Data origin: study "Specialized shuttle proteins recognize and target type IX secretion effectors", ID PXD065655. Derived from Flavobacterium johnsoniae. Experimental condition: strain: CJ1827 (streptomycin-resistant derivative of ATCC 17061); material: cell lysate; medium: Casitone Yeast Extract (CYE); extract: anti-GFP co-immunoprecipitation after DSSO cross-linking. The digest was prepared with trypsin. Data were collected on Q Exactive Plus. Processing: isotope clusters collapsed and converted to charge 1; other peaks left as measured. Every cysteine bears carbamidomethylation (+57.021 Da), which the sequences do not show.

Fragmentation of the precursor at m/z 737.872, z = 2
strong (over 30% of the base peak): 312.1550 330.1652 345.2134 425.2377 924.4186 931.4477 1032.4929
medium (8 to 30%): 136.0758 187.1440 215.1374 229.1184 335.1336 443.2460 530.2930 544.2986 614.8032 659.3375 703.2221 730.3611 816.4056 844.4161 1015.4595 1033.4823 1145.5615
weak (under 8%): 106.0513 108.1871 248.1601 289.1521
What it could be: {"(fo)-TVTITSNAEGQPTK": "good, 85%", "anything else": "speculative, 15%"}
Elemental formula: C61H103N17O25
Calculated monoisotopic mass: 1473.7311 Da
Explained intensity: 76%
Cleavages seen: 9 of 13
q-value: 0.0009
Organism: Flavobacterium johnsoniae
Neutral mass: 1473.729 Da
Assignments: b3-H2O = 312.1550 | y10 = 1032.4929 | y3 = 345.2134 | y9 = 931.4477 | b3 = 330.1652 | b4-H2O = 425.2377 | b2 = 229.1184 | internal TI-CO = 187.1440 | y8 = 844.4161 | y5 = 530.2930 | internal TI = 215.1374 | y10-NH3 = 1015.4595 | b5 = 544.2986 | b4 = 443.2460 | b8 = 816.4056 | y6 = 659.3375 | y2 = 248.1601